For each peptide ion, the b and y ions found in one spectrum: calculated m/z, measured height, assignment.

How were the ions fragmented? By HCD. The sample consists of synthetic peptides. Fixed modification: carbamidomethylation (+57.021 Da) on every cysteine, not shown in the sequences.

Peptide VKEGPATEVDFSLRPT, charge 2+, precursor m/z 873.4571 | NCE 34
pk 120.066 2 y1
pk 217.118 27 y2
pk 228.171 41 b2
pk 357.213 48 b3
pk 373.219 15 y3
pk 414.235 8 b4
pk 486.303 10 y4
pk 573.336 21 y5
pk 582.325 3 b6
pk 587.293 2 b11++
pk 666.843 5 y12++
pk 683.372 3 b7
pk 695.354 3 y13++
pk 720.404 100 y6
pk 765.402 6 b14++
pk 812.415 5 b8
pk 823.923 34 y15++
pk 835.431 40 y7
pk 911.483 2 b9
pk 934.499 47 y8
pk 1026.510 5 b10
pk 1063.542 42 y9
pk 1164.589 53 y10
pk 1173.579 7 b11
pk 1235.627 20 y11
pk 1332.679 58 y12
pk 1389.701 81 y13
pk 1518.743 68 y14

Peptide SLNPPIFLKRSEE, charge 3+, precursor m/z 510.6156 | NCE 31
pk 148.060 3 y1
pk 201.123 20 b2
pk 315.166 2 b3
pk 364.135 1 y3
pk 381.211 1 y6++
pk 454.745 2 y7++
pk 509.272 1 b5
pk 511.287 7 y8++
pk 520.236 3 y4
pk 559.814 34 y9++
pk 608.340 100 y10++
pk 648.331 6 y5
pk 665.362 30 y11++
pk 721.904 1 y12++
pk 761.415 4 y6
pk 908.484 9 y7
pk 1021.568 4 y8
pk 1118.620 17 y9
pk 1215.673 1 y10

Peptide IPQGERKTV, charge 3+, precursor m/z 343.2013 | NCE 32
pk 118.086 5 y1
pk 211.144 1 b2
pk 219.134 7 y2
pk 252.169 1 y4++
pk 345.201 4 y6++
pk 347.229 4 y3
pk 409.230 9 y7++
pk 457.756 31 y8++
pk 503.330 9 y4
pk 632.373 5 y5
pk 689.394 100 y6
pk 817.453 80 y7

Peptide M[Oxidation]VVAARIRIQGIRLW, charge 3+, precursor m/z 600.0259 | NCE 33
pk 205.097 100 y1
pk 247.111 25 b2
pk 318.181 21 y2
pk 346.180 19 b3
pk 457.274 14 b8++
pk 577.861 20 y9++
pk 644.388 11 y5
pk 726.949 23 y12++
pk 772.446 9 y6
pk 776.483 37 y13++
pk 885.531 14 y7

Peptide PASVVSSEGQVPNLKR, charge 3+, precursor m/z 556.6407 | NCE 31
pk 169.097 20 b2
pk 175.119 10 y1
pk 256.129 12 b3
pk 303.214 3 y2
pk 314.200 29 y5++
pk 355.198 13 b4
pk 363.735 4 y6++
pk 416.298 3 y3
pk 454.266 13 b5
pk 456.275 7 y8++
pk 520.796 3 y9++
pk 530.341 5 y4
pk 541.298 6 b6
pk 564.312 7 y10++
pk 607.828 19 y11++
pk 627.394 100 y5
pk 657.362 23 y12++
pk 706.896 7 y13++
pk 726.462 13 y6
pk 750.412 28 y14++
pk 757.373 6 b8
pk 785.931 15 y15++
pk 814.394 3 b9
pk 854.521 3 y7
pk 911.542 10 y8
pk 942.453 10 b10
pk 1040.585 2 y9
pk 1127.617 3 y10
pk 1214.649 5 y11
pk 1313.717 2 y12

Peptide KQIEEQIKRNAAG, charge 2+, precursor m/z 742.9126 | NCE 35
pk 257.161 22 b2
pk 370.245 30 b3
pk 488.258 46 y5
pk 499.287 19 b4
pk 577.338 19 b9++
pk 614.836 47 y11++
pk 616.353 62 y6
pk 628.330 12 b5
pk 634.359 27 b10++
pk 669.878 100 b11++
pk 678.865 59 y12++
pk 705.397 78 b12++
pk 729.437 29 y7
pk 857.495 39 y8
pk 869.473 14 b7
pk 986.538 50 y9
pk 1115.580 79 y10
pk 1153.669 11 b9
pk 1228.664 88 y11
pk 1356.723 17 y12

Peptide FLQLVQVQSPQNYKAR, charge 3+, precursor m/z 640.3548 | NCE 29
pk 175.119 76 y1
pk 261.160 53 b2
pk 374.251 20 y3
pk 389.218 52 b3
pk 482.254 30 y8++
pk 546.283 39 y9++
pk 595.817 61 y10++
pk 659.847 75 y11++
pk 709.381 100 y12++
pk 765.923 68 y13++
pk 829.952 68 y14++
pk 837.454 21 b14++
pk 876.469 81 y7
pk 963.501 83 y8
pk 1091.559 54 y9
pk 1190.628 36 y10

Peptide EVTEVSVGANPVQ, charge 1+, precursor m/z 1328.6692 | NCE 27
pk 147.076 7 y1
pk 246.145 5 y2
pk 330.166 14 b3
pk 343.198 100 y3
pk 457.241 55 y4
pk 459.209 23 b4
pk 558.277 35 b5
pk 585.299 39 y6
pk 645.309 21 b6
pk 684.367 32 y7
pk 744.377 15 b7
pk 771.400 45 y8
pk 801.399 19 b8
pk 870.468 6 y9
pk 872.436 31 b9
pk 986.479 32 b10
pk 1083.532 6 b11
pk 1100.558 3 y11
pk 1182.600 11 b12

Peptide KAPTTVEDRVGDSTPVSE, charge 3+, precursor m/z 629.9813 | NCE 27
pk 148.060 36 y1
pk 200.139 4 b2
pk 235.092 91 y2
pk 431.214 18 y4
pk 635.325 4 b12++
pk 729.365 77 b14++
pk 777.892 8 b15++
pk 827.426 100 b16++
pk 870.942 22 b17++
pk 1161.538 3 y11

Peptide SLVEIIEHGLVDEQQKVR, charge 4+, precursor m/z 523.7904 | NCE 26
pk 175.119 3 y1
pk 201.123 36 b2
pk 274.187 1 y2
pk 300.192 5 b3
pk 329.703 1 y5++
pk 391.219 2 y10+++
pk 394.225 5 y6++
pk 402.282 1 y3
pk 429.234 1 b4
pk 436.905 2 y11+++
pk 451.738 2 y7++
pk 479.920 1 y12+++
pk 501.272 2 y8++
pk 517.614 12 y13+++
pk 530.341 2 y4
pk 555.309 26 y14+++
pk 586.325 9 y10++
pk 598.323 39 y15+++
pk 631.346 100 y16+++
pk 654.855 9 y11++
pk 658.399 2 y5
pk 669.041 1 y17+++
pk 719.376 10 y12++
pk 775.918 16 y13++
pk 787.442 2 y6
pk 832.460 16 y14++
pk 896.981 5 y15++
pk 902.469 2 y7
pk 1171.643 1 y10